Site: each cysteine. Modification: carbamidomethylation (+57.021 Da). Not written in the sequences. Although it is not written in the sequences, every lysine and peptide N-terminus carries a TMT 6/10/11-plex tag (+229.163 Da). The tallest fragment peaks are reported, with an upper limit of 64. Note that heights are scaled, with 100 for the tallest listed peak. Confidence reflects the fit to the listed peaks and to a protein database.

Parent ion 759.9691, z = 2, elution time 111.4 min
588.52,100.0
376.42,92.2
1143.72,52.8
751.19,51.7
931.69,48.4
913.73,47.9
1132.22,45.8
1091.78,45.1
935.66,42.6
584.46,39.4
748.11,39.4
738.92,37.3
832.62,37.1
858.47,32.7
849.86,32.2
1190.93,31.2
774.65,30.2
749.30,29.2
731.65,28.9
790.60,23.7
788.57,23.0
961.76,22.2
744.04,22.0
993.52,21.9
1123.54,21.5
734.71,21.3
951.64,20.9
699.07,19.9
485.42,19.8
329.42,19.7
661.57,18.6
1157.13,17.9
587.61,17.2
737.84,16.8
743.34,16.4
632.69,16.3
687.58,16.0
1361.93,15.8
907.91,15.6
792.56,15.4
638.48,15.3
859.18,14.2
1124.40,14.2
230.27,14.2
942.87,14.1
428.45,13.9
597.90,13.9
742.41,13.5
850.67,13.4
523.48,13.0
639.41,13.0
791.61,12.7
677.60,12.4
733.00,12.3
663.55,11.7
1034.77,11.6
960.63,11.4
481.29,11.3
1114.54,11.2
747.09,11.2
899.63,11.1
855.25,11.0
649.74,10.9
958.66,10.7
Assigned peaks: [(329.42, "b1"), (376.42, "y1"), (428.45, "b2"), (485.42, "b3"), (584.46, "b4"), (588.52, "y3"), (687.58, "y4"), (731.65, "b5"), (751.19, "p-18^2+"), (788.57, "y5"), (832.62, "b6"), (913.73, "b7-18"), (931.69, "b7"), (935.66, "y6"), (1034.77, "y7"), (1091.78, "y8"), (1143.72, "b9"), (1190.93, "y9")]
Peptide call: VVGVFTVPDK
Confidence: 99%
Modified residues: only the fixed ones
Elemental formula: C66[13C]8H121N13[15N]2O18
Monoisotopic mass: 1517.9223 Da
Precursor mass error: +0.9 ppm
Explained intensity: 46%
Bonds covered: 8 of 9
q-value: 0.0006
From protein: Mitochondrial 10-formyltetrahydrofolate dehydrogenase (Aldh1l2, Q8K009)
Position in protein: 48-57
Neutral mass: 1517.924 Da

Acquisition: Origin (species): Mus musculus. The sample: strain: Diversity Outbred; material: heart; mixed in run: 10 mice of ages 6, 12 and 18 months, both sexes. The digest was prepared with trypsin. Fragment spectra were generated by CID and measured on Orbitrap Fusion. The fragment scans are low resolution (about ±0.5 m/z).